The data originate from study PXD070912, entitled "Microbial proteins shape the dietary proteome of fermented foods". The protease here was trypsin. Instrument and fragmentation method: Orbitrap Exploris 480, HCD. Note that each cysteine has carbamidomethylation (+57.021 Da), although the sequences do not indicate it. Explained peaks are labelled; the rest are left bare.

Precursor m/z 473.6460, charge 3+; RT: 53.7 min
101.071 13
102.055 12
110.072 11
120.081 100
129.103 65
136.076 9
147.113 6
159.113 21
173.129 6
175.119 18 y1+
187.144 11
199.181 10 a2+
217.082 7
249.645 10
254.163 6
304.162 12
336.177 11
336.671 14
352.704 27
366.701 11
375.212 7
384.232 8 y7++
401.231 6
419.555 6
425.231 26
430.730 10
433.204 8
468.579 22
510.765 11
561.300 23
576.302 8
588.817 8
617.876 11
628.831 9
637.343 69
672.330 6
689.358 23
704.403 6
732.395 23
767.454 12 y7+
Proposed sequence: IIKLAIPVNKPGR
Estimated probability: 60%
Competing matches: another sequence or form 40%
Measured neutral mass: 1417.916 Da